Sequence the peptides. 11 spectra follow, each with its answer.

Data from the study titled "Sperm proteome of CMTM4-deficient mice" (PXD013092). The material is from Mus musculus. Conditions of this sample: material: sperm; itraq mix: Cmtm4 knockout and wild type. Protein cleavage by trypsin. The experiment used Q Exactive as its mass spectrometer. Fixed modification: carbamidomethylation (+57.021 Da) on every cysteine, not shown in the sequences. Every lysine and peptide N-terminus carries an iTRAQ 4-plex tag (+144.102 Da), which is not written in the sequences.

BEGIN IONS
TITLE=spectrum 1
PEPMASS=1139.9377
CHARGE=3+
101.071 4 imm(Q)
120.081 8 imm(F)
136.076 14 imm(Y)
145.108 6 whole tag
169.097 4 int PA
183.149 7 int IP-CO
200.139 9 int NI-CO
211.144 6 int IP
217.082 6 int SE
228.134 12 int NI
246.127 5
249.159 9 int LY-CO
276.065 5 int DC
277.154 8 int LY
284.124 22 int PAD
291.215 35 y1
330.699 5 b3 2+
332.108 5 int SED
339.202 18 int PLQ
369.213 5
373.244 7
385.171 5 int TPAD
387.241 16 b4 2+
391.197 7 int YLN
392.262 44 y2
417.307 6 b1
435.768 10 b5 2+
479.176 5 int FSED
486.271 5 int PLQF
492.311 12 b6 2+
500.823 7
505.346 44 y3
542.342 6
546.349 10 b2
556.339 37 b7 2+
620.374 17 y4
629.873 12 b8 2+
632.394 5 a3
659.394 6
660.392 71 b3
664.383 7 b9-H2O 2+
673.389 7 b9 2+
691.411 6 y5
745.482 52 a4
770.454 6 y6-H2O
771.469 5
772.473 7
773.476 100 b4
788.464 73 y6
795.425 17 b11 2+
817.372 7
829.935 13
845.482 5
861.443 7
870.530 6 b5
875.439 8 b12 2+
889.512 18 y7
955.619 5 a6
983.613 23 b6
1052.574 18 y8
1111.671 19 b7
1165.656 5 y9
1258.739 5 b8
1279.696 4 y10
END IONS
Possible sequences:
  KENIPLQFSEDCLYLNIYTPADLTK	0.99
Bonds covered: 21 of 24
From protein: Carboxylesterase 1D (Ces1d, Q8VCT4)
Measured neutral mass: 3416.791 Da
Order not fixed by the main ion series: E10-D11, L13-L15

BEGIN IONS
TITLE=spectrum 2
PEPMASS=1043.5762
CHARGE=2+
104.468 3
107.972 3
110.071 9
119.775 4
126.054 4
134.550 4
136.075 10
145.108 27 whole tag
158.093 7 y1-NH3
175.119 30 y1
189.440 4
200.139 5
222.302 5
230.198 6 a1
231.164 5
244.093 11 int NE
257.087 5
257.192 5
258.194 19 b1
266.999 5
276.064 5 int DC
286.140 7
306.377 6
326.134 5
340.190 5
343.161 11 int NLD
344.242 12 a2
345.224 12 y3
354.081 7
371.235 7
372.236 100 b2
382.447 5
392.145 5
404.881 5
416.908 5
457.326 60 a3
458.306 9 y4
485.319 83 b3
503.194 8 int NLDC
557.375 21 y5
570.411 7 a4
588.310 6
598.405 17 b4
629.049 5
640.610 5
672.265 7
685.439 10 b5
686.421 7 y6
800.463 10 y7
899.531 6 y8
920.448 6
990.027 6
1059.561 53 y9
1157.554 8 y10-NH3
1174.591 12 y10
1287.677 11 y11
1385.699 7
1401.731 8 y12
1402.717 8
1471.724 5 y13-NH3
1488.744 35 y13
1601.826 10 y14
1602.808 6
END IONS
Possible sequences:
  LNIISNLDCVNEVIGIR	0.99
Bonds covered: 15 of 16
Measured neutral mass: 2085.138 Da
Order not fixed by the main ion series: G15-I16

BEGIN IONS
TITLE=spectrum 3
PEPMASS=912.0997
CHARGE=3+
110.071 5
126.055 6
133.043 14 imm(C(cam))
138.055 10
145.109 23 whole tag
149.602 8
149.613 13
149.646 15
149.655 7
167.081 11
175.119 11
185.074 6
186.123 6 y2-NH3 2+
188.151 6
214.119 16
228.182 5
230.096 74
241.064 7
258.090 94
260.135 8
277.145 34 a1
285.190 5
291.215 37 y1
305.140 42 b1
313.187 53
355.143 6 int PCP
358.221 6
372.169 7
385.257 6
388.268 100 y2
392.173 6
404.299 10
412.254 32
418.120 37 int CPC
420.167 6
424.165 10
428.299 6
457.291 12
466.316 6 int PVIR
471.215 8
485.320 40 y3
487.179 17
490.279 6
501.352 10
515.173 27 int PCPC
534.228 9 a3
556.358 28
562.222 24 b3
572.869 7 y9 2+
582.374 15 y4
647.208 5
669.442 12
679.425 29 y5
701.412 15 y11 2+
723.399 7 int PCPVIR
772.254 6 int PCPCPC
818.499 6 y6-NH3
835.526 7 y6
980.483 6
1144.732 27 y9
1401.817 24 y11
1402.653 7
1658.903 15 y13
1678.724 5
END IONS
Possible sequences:
  CPCPCPCPCPCPVIRPPPPK	0.99
Bonds covered: 11 of 19
From protein: Glyceraldehyde-3-phosphate dehydrogenase, testis-specific (Gapdhs, Q64467)
Measured neutral mass: 2733.277 Da
Order not fixed by the main ion series: P2-C3, P4-C7, P8-C9, P10-C11, P12-I14

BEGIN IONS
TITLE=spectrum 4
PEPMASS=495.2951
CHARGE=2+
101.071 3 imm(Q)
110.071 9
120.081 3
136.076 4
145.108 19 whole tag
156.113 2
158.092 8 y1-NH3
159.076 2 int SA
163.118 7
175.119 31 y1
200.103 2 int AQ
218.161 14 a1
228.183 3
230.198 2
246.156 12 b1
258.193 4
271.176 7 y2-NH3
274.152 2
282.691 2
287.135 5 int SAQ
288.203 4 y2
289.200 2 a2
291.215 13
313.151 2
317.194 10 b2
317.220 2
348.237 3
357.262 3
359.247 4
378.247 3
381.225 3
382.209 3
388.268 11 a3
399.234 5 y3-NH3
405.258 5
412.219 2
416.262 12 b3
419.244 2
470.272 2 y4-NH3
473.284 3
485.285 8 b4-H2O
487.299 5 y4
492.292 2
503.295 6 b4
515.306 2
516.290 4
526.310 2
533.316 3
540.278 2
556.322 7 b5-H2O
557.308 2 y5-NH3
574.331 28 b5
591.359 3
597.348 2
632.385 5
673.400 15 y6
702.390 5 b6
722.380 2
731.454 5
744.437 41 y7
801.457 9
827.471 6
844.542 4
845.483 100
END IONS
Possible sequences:
  TAVSAQLR	0.99
Bonds covered: 7 of 7
From protein: UDP-glucose:glycoprotein glucosyltransferase 1 (Uggt1, Q6P5E4)
Measured neutral mass: 988.576 Da
Order not fixed by the main ion series: none

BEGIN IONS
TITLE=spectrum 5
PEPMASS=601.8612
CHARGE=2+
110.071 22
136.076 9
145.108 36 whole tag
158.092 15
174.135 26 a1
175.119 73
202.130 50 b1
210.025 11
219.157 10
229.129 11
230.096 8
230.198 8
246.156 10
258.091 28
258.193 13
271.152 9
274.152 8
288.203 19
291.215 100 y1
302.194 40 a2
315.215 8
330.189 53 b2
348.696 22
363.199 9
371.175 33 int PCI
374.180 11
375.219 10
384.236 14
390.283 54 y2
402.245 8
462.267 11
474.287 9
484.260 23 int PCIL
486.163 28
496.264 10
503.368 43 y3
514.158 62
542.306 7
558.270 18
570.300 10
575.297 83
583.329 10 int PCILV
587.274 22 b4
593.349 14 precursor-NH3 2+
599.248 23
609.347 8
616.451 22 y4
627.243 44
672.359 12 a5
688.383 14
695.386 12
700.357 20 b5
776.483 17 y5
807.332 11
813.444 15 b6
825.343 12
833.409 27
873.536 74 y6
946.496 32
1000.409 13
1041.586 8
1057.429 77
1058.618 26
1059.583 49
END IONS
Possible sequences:
  GQPCILVK	0.99
Bonds covered: 7 of 7
From protein: Sodium/potassium-transporting ATPase subunit beta-3 (Atp1b3, P97370)
Measured neutral mass: 1201.708 Da
Order not fixed by the main ion series: none

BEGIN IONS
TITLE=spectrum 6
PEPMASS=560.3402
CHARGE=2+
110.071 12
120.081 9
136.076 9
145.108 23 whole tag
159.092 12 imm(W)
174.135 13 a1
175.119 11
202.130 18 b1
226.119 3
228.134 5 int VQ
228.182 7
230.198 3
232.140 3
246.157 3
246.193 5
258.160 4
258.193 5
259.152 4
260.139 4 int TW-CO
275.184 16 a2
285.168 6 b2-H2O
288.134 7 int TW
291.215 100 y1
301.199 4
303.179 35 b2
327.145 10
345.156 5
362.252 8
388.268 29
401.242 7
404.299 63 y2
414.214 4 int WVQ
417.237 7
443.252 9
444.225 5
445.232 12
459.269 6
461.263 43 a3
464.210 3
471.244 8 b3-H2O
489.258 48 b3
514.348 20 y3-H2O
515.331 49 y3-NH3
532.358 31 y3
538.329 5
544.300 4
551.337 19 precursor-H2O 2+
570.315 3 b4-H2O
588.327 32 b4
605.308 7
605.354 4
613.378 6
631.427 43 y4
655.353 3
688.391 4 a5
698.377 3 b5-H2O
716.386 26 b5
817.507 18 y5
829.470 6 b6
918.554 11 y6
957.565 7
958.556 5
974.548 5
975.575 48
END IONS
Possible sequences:
  GTWVQLK	0.99
Bonds covered: 6 of 6
From protein: Large ribosomal subunit protein eL21 (Rpl21, O09167)
Measured neutral mass: 1118.666 Da
Order not fixed by the main ion series: none

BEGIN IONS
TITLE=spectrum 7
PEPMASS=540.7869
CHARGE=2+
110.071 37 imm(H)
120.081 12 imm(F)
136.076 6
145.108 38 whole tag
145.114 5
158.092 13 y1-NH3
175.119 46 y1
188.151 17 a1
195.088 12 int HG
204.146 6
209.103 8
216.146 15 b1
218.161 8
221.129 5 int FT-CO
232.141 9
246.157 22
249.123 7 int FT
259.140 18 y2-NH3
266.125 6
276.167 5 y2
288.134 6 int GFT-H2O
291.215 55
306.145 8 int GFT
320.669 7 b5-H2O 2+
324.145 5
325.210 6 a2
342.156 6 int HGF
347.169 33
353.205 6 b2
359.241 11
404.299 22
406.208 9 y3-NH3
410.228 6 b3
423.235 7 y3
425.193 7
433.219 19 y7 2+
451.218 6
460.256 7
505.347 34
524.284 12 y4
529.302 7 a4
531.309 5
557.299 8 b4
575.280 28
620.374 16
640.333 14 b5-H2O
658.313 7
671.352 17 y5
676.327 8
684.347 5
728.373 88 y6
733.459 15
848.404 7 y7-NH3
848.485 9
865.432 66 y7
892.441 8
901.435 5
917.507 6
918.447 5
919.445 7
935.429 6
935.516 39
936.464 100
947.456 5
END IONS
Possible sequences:
  AHGFTFTR	0.99
Bonds covered: 7 of 7
From protein: Pyruvate dehydrogenase E1 component subunit alpha, somatic form, mitochondrial (Pdha1, P35486)
Measured neutral mass: 1079.559 Da
Order not fixed by the main ion series: none

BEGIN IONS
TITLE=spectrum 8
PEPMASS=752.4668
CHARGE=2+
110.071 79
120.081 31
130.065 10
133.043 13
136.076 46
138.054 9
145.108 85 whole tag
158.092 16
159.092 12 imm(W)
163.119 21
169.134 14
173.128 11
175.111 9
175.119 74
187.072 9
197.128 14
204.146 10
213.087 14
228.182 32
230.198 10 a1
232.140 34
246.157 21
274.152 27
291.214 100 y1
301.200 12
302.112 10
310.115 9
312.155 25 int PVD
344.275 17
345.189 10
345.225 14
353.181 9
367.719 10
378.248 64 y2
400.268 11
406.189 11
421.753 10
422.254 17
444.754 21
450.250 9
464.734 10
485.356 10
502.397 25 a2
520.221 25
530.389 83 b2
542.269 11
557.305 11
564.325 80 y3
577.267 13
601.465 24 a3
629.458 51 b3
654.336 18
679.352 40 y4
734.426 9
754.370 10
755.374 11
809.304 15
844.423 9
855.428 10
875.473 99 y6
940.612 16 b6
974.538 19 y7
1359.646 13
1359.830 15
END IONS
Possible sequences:
  IKVPVDWSK	0.99
Bonds covered: 6 of 8
From protein: Plastin-3 (Pls3, Q99K51)
Measured neutral mass: 1502.919 Da
Order not fixed by the main ion series: I1-K2, P4-V5

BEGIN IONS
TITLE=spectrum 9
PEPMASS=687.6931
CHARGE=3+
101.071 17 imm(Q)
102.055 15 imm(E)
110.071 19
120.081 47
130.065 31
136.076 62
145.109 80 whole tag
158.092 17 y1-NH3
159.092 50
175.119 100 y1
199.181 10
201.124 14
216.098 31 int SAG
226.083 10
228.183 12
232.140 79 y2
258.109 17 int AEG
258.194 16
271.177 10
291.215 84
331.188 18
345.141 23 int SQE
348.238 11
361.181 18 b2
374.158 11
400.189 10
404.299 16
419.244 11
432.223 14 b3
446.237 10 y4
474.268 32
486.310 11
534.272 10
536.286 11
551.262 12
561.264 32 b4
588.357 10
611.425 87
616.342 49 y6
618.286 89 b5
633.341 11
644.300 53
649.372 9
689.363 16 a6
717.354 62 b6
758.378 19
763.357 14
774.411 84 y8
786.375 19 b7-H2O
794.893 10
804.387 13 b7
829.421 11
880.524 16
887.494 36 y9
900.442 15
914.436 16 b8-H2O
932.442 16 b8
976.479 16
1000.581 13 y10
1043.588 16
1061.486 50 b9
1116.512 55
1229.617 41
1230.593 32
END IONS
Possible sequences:
  DTAEGVSQELISAGLVDGR	0.99
Bonds covered: 14 of 18
Measured neutral mass: 2060.057 Da
Order not fixed by the main ion series: D1-T2, S12-A13, G14-L15, V16-D17

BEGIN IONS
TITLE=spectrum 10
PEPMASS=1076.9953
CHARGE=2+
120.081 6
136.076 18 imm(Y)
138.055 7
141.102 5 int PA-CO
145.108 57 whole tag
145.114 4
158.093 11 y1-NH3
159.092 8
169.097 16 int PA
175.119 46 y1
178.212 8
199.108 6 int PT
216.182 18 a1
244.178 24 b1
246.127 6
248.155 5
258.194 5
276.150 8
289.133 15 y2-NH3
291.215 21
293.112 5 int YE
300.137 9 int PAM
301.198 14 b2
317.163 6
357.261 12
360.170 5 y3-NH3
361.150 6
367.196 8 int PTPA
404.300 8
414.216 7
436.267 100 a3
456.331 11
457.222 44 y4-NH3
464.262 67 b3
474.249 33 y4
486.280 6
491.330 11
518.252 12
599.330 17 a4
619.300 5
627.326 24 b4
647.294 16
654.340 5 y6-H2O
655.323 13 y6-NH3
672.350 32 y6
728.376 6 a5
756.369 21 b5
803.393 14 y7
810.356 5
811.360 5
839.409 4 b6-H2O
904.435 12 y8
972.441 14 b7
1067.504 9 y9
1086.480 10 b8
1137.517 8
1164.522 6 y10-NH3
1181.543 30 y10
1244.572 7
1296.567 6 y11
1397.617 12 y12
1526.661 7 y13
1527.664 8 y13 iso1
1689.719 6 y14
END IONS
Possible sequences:
  VGYYETDNYTMPTPAMR	0.99
Bonds covered: 13 of 16
From protein: Fatty-acid amide hydrolase 1 (Faah, O08914)
Measured neutral mass: 2151.976 Da
Order not fixed by the main ion series: P12-T13, P14-M16

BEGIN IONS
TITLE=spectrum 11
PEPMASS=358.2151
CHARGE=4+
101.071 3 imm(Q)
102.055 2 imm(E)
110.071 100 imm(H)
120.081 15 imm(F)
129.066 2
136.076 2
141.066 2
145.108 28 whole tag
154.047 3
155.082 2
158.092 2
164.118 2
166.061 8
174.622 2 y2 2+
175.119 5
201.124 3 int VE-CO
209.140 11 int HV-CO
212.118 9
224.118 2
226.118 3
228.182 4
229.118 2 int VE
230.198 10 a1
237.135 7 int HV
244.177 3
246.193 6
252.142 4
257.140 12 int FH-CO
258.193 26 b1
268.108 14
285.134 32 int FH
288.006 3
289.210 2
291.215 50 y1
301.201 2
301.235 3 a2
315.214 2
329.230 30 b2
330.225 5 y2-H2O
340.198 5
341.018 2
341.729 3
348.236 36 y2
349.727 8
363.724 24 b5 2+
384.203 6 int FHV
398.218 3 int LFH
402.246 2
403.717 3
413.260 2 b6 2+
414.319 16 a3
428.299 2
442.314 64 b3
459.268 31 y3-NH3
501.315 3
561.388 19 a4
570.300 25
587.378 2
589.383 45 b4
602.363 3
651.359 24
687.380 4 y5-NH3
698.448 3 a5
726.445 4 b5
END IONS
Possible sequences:
  LALFHVEQGK	0.99
Bonds covered: 8 of 9
From protein: Isoaspartyl peptidase/L-asparaginase (Asrgl1, Q8C0M9)
Measured neutral mass: 1428.831 Da
Order not fixed by the main ion series: E7-Q8